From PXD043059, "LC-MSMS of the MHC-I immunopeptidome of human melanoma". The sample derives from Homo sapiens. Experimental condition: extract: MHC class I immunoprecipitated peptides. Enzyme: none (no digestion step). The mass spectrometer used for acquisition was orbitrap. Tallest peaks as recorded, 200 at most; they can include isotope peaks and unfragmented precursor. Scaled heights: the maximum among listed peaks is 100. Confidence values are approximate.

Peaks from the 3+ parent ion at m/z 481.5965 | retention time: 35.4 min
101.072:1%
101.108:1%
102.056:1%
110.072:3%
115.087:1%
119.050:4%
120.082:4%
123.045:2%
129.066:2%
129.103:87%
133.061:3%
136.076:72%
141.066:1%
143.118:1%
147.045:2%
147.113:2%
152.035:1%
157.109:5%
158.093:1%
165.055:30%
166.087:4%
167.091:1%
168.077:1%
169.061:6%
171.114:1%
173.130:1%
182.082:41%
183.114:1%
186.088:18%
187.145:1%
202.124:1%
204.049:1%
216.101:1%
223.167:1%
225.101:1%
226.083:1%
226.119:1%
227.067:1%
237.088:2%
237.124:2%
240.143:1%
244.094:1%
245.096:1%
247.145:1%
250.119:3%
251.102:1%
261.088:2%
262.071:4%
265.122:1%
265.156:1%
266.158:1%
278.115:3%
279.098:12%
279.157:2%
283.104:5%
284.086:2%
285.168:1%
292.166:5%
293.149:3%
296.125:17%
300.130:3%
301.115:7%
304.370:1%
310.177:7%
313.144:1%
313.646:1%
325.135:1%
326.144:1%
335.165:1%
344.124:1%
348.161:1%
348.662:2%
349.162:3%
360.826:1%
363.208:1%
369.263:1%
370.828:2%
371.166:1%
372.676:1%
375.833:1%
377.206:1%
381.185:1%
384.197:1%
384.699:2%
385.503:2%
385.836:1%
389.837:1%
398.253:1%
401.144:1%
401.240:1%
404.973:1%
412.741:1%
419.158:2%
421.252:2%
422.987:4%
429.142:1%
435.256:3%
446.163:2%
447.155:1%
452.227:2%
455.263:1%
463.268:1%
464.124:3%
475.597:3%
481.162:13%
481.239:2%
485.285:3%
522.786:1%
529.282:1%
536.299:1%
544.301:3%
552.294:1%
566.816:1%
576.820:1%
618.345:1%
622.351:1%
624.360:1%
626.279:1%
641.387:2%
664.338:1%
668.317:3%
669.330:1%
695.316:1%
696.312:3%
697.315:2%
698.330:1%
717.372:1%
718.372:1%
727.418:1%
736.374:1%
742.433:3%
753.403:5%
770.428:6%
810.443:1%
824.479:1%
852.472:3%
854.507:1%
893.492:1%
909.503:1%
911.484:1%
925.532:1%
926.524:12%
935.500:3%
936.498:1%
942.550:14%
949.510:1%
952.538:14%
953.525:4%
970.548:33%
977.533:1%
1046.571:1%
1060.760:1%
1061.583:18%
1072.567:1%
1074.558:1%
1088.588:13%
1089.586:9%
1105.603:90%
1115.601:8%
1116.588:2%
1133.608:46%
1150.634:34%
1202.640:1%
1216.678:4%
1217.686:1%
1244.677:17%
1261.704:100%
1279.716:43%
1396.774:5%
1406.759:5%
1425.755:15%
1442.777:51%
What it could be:
- RQISREVTYKY: almost certain
Chemical formula: C64H103N19O19; Theoretical neutral mass: 1441.7678 Da; Precursor mass error: -0.1 ppm; Explained intensity: 44%; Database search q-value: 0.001; Source protein: NGFI-A-binding protein 1 (NAB1, Q13506); Location: 302-312
Assigned peaks:
- 1261.704: b10
- 136.076: imm. Y
- 1442.777: parent
- 1133.608: b9
- 182.082: y1
- 970.548: b8
- 1244.677: b10-NH3
- 942.550: a8
- 952.538: b8-H2O
- 1115.601: b9-H2O
- 310.177: y2
- 770.428: b6
- 753.403: b6-NH3
- 292.166: y2-H2O
- 953.525: b8-NH3
- 435.256: b7^2
- 475.597: parent-H2O^3
- 293.149: y2-NH3
- 742.433: a6
- 852.472: b7-NH3
- 485.285: b4
- 1116.588: b9-NH3
- 237.124: y3^2
- 641.387: b5
- 285.168: b2
- 101.108: imm. K
- 624.360: b5-NH3
- 398.253: b3
- 102.056: imm. E
- 101.072: imm. Q
- 377.206: b6-NH3^2
- 622.351: b10-H2O^2